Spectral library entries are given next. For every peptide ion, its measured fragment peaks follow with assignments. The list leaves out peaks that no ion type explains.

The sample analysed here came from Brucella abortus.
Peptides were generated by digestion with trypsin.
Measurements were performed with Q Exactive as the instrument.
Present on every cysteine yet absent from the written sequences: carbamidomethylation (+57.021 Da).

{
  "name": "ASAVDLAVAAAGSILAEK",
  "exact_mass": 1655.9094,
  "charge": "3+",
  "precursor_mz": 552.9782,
  "peaks": [[131.082, 122, "a2"], [159.076, 114, "b2"], [258.145, 143, "y2-H2O"], [276.157, 97, "y2"], [347.193, 410, "y3"], [399.226, 97, "int(AVDL)"], [460.278, 409, "y4"], [539.280, 139, "b6-H2O"], [557.290, 96, "b6"], [573.361, 92, "y5"], [610.319, 289, "b7-H2O"], [628.328, 481, "b7"], [699.394, 107, "y7-H2O"], [709.393, 106, "b8-H2O"], [717.415, 999, "y7"], [727.397, 275, "b8"], [788.449, 719, "y8"], [859.494, 599, "y9"], [930.523, 425, "y10"], [1029.595, 131, "y11"]]
}
Confidence: 99%